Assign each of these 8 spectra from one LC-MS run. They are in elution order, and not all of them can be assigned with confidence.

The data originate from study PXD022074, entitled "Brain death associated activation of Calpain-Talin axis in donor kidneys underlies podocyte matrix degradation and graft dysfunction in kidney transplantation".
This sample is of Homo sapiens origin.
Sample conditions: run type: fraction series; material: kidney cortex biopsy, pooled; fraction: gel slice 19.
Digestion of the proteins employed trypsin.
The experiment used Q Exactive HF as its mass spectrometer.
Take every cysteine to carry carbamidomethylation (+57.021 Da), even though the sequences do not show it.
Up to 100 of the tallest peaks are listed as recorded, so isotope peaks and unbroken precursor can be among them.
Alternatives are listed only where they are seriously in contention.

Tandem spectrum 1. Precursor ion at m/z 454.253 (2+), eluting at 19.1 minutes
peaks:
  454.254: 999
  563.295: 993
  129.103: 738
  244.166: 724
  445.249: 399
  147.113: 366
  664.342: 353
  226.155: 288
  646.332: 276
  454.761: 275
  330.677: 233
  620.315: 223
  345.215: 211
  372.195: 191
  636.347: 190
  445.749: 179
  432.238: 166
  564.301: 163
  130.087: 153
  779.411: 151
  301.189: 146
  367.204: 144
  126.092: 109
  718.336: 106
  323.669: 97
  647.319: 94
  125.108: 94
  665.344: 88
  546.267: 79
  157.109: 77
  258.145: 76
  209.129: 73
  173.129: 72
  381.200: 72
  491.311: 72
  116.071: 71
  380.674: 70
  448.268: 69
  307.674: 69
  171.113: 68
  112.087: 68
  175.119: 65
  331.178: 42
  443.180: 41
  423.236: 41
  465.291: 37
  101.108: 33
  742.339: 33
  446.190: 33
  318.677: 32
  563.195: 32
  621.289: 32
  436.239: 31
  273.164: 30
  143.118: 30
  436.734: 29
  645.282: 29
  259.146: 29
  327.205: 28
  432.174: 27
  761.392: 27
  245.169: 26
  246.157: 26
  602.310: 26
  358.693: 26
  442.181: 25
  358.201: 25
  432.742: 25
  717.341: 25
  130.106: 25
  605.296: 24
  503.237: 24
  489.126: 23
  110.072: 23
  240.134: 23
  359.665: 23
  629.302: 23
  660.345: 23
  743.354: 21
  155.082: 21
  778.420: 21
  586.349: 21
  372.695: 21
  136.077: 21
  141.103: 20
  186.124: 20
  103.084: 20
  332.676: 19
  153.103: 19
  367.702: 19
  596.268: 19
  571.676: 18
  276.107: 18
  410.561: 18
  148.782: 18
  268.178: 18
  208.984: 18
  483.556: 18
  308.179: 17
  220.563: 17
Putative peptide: RKYDTPK
Match probability: 90%
Fragment matches:
  101.108 immonium K
  112.087 immonium R-17
  129.103 y1-18
  130.087 y1-17
  130.106 y1-18 isotope
  136.077 immonium Y
  147.113 y1
  226.155 y2-18
  244.166 y2
  245.169 y2 isotope
  268.178 b2-17
  323.669 b5-18^2+
  327.205 y3-18
  332.676 b5^2+
  345.215 y3
  372.195 b6-18^2+
  372.695 b6-18^2+ isotope
  381.200 b6^2+
  445.249 precursor-18^2+
  445.749 precursor-18^2+ isotope
  448.268 b3
  454.254 precursor^2+
  546.267 b4-17
  563.295 b4
  564.301 b4 isotope
  605.296 y5-18
  636.347 a5
  646.332 b5-18
  647.319 b5-17
  664.342 b5
  665.344 b5 isotope
  761.392 b6

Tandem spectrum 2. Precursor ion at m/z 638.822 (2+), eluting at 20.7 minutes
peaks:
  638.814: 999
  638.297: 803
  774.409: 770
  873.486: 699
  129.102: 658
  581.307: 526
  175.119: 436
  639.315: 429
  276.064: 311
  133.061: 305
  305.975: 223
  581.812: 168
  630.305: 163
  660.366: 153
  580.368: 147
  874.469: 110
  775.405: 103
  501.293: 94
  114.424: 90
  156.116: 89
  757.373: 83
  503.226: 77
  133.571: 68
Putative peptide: DCKVNKEVER
Match probability: 99%
Fragment matches:
  175.119 y1
  276.064 b2
  501.293 y8^2+
  503.226 b4
  581.307 y9^2+
  581.812 y9^2+ isotope
  630.305 precursor-17^2+
  660.366 y5
  757.373 y6-17
  774.409 y6
  775.405 y6 isotope
  873.486 y7

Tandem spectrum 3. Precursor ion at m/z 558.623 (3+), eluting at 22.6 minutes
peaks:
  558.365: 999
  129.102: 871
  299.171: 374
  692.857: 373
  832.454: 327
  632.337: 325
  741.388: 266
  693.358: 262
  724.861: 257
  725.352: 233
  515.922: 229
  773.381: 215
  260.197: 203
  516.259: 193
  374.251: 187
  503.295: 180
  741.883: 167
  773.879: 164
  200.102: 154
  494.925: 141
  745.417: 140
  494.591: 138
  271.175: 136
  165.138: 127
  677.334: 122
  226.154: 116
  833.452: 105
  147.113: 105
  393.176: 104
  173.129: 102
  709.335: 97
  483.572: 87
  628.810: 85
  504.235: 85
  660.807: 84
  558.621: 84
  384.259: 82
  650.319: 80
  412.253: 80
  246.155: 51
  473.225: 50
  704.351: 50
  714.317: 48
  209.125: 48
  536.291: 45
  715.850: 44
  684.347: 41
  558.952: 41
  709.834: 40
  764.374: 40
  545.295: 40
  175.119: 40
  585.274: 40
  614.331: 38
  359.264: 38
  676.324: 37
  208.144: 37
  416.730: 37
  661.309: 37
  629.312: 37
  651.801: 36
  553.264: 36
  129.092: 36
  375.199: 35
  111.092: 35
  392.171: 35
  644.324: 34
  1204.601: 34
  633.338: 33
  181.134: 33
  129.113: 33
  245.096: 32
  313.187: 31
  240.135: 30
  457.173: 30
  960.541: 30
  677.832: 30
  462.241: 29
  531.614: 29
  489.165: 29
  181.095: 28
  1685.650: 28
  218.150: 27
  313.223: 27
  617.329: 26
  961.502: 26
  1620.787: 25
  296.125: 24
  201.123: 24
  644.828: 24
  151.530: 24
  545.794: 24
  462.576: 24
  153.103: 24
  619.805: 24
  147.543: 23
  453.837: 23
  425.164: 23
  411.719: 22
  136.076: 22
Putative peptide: KPPM[Oxidation]DEKSLEEARK
Match probability: 99%
Fragment matches:
  129.102 y1-18
  129.113 immonium R
  147.113 y1
  153.103 b3-18^2+
  208.144 b2-18
  209.125 b2-17
  226.154 b2
  374.251 y3
  416.730 y7^2+
  457.173 internal PPM[Oxidation]D
  483.572 y12^3+
  489.165 internal PM[Oxidation]DE
  503.295 y4
  515.922 y13^3+
  516.259 y13^3+ isotope
  536.291 y9-18^2+
  545.295 y9^2+
  545.794 y9^2+ isotope
  558.621 precursor^3+
  558.952 precursor^3+ isotope
  585.274 b5
  614.331 y5-18
  632.337 y5
  633.338 y5 isotope
  676.324 y11^2+
  677.334 b12-18^2+
  677.832 b12-18^2+ isotope
  692.857 y12-64^2+
  693.358 y12-64^2+ isotope
  714.317 b6
  715.850 y12-18^2+
  724.861 y12^2+
  741.388 y13-64^2+
  741.883 y13-64^2+ isotope
  745.417 y6
  764.374 b13^2+
  773.381 y13^2+
  773.879 y13^2+ isotope
  832.454 y7
  833.452 y7 isotope
  960.541 y8
  1204.601 y10

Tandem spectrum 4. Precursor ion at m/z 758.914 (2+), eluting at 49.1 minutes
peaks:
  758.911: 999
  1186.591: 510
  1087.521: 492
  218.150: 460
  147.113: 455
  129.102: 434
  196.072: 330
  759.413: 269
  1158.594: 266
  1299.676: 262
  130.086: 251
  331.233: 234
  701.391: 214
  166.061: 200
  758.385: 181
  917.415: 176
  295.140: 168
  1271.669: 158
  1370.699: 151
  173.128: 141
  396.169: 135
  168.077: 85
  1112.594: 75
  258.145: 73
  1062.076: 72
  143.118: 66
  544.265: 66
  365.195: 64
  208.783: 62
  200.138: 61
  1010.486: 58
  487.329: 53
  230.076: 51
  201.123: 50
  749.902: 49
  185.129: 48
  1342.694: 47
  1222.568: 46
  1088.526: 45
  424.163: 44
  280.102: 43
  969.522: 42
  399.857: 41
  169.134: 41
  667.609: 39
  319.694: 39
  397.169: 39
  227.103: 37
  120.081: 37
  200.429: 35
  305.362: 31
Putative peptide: DNMLRGTEIGVLAK
Match probability: 99%
Fragment matches:
  129.102 y1-18
  130.086 y1-17
  147.113 y1
  185.129 internal LA
  200.138 y2-18
  201.123 y2-17
  218.150 y2
  230.076 b2
  331.233 y3
  487.329 y5
  544.265 b10^2+
  701.391 y13^2+
  749.902 precursor-18^2+
  758.911 precursor^2+
  759.413 precursor^2+ isotope
  917.415 b8
  1087.521 b10
  1088.526 b10 isotope
  1158.594 a11
  1186.591 b11
  1299.676 b12
  1370.699 b13

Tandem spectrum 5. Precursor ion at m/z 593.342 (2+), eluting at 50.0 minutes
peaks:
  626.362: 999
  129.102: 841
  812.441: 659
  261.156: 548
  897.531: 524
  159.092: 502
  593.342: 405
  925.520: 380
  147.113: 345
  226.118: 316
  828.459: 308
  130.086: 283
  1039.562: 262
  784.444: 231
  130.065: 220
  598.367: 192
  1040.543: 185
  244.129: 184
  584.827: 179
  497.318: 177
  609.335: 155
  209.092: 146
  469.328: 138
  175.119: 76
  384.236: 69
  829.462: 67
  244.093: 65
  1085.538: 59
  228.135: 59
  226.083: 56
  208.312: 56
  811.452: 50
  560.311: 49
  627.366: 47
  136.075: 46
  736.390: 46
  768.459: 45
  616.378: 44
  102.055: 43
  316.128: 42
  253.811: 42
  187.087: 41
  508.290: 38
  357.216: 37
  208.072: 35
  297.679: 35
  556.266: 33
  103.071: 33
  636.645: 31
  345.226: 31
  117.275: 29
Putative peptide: RNLIEWLNK
Match probability: 99%
Fragment matches:
  102.055 immonium E
  129.102 y1-18
  130.086 y1-17
  147.113 y1
  159.092 immonium W
  228.135 internal NL
  244.129 y2-17
  261.156 y2
  316.128 internal EW
  357.216 y3-17
  384.236 b3
  469.328 a4
  497.318 b4
  560.311 y4
  584.827 precursor-17^2+
  593.342 precursor^2+
  598.367 a5
  609.335 b5-17
  626.362 b5
  627.366 b5 isotope
  784.444 y6-18
  812.441 b6
  897.531 y7-18
  925.520 b7
  1039.562 b8

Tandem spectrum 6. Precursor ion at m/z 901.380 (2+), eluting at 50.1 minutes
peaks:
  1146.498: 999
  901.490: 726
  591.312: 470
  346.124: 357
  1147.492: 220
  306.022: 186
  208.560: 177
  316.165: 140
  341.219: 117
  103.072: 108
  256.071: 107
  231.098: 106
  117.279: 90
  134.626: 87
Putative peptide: TEDYFPCCSERPQL
Match probability: 60%
Fragment matches:
  231.098 b2
  346.124 b3
  1146.498 y9
  1147.492 y9 isotope

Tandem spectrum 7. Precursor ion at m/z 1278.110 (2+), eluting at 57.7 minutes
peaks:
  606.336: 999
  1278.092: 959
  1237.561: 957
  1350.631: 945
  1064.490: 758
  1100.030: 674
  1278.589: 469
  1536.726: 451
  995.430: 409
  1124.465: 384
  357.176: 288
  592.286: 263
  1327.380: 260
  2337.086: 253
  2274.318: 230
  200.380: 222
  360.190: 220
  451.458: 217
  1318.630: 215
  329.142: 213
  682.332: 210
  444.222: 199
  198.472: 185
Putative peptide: VQEAPIDEHWIIECNDGVFQR
Match probability: 90%
Fragment matches:
  329.142 internal QEA
  357.176 b3
  606.336 y5
  995.430 y8
  1064.490 y17^2+
  1100.030 y18^2+
  1124.465 y9
  1237.561 y10
  1278.092 precursor^2+
  1278.589 precursor^2+ isotope
  1318.630 b11
  1350.631 y11
  1536.726 y12

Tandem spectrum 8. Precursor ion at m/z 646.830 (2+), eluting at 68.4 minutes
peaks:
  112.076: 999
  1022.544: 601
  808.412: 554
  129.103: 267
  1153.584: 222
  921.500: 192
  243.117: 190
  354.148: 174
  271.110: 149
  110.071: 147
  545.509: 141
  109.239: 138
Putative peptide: [Acetyl]-PMTLGYWNIR
Match probability: 90%
Fragment matches:
  112.076 a1
  243.117 a2
  271.110 b2
  354.148 b3-18
  808.412 y6
  921.500 y7
  1022.544 y8
  1153.584 y9